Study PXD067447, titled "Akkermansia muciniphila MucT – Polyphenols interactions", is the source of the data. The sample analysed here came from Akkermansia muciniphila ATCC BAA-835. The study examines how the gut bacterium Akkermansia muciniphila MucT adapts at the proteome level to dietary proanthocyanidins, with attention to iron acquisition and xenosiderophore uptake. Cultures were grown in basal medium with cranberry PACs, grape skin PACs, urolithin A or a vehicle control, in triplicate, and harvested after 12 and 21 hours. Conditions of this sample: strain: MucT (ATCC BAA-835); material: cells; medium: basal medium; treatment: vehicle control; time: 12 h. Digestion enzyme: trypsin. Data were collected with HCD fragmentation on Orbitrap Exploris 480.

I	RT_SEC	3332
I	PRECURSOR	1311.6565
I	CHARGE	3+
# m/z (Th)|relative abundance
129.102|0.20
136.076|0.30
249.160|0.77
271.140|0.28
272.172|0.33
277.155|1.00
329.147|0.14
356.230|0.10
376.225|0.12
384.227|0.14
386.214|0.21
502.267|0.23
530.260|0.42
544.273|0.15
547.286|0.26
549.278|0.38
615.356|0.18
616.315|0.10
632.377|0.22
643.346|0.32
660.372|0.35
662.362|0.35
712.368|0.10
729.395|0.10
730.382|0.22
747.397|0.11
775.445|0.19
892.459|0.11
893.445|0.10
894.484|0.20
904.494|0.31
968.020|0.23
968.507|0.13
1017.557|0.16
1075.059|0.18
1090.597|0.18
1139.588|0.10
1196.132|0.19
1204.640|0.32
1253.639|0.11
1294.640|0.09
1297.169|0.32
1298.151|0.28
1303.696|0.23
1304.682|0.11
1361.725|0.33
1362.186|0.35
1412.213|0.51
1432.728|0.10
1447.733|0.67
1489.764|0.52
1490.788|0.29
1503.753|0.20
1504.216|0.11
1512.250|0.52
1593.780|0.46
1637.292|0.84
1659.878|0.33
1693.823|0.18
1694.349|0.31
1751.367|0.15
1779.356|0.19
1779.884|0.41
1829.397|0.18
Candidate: LYVGNLSYEATESDLEDVFKGIGEVNSVEIIYNPR
Probability: 99%
Chemical formula: C176H270N42O60
Monoisotopic mass: 3931.9367 Da
Error: +2.8 ppm
Bond coverage: 28 of 34
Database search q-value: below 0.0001
Observed mass: 3931.948 Da
Labelled peaks: imm Y (136.076) | a2 (249.160) | internal VGN (271.140) | y2 (272.172) | b2 (277.155) | internal KGIG (356.230) | b3 (376.225) | internal VGNL (384.227) | y3 (386.214) | b5-NH3 (530.260) | b5 (547.286) | y4 (549.278) | a6 (632.377) | b6-NH3 (643.346) | b6 (660.372) | y5 (662.362) | b7-H2O (729.395) | b7-NH3 (730.382) | b7 (747.397) | y6 (775.445) | b8-H2O (892.459) | b8-NH3 (893.445) | y16^2 (894.484) | y7 (904.494) | y17^2 (968.020) | y18^2 (1017.557) | y19^2 (1075.059) | y9 (1090.597) | y20^2 (1139.588) | y21^2 (1196.132) | y10 (1204.640) | y22^2 (1253.639) | y23^2 (1297.169) | y11 (1303.696) | y25^2 (1412.213) | y12 (1432.728) | y26^2 (1447.733) | y13 (1489.764) | y27-NH3^2 (1503.753) | y27^2 (1512.250) | y28^2 (1593.780) | y29^2 (1637.292) | y15 (1659.878) | y30^2 (1693.823) | y32^2 (1779.356)